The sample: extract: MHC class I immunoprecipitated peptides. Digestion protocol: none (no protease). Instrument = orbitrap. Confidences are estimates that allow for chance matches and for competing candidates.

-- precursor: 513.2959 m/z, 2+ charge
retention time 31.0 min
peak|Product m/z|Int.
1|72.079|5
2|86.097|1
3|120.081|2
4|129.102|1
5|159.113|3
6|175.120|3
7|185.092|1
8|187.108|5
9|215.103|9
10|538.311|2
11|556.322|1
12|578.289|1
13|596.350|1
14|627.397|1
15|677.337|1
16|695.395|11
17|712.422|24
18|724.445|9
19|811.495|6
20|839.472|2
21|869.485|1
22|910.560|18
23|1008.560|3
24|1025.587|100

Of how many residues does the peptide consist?
It contains 9 residues.

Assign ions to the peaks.
immonium V: 72.079
y1: 175.120
a2: 187.108
b2: 215.103
internal PVGQR: 538.311
y6-NH3: 695.395
y6: 712.422
y7: 811.495
y8: 910.560
p: 1025.587

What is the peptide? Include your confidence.
DVVPVGQRR
How sure: very strong, 98%
Also possible: none

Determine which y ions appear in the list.
y1, y6, y7 and y8.

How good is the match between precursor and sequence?
Theoretical m/z = 513.2962, thus error = -0.5 ppm.

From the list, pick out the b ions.
b2.

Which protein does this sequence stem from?
Integral membrane protein 2B (ITM2B, Q9Y287), residues 43 to 51.